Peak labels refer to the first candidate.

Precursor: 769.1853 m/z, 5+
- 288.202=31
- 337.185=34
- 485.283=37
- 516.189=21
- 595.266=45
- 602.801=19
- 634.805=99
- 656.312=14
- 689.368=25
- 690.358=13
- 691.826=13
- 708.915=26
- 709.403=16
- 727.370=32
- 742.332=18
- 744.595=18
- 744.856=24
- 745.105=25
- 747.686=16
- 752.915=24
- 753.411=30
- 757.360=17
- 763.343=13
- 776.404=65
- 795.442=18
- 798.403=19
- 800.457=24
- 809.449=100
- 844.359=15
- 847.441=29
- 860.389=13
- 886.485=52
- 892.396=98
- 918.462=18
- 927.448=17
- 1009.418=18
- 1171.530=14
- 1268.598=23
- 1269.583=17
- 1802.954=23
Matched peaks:
y2+: 288.202
internal PSSDE: 516.189
y16+++: 595.266
y11-CH4SO++: 602.801
y11++: 634.805
y21+++: 742.332
b14++: 752.915
b14++ isotope: 753.411
b15++: 809.449
b17++: 886.485
y16++: 892.396
y8+: 927.448
y11+: 1268.598
Peptide: NSPVTKTPPRDLPTIPGVTSPSSDEPPM[Oxidation]EASQSHLR, tentative
Measured neutral mass: 3840.890 Da

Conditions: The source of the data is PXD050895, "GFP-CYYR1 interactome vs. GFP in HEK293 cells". Sample source (organism): Homo sapiens. Sample conditions: strain: HEK293; material: cell lysate; extract: GFP-Trap affinity pull-down. Digestion protease: trypsin. Fragment spectra were generated by HCD and measured on Q Exactive HF-X.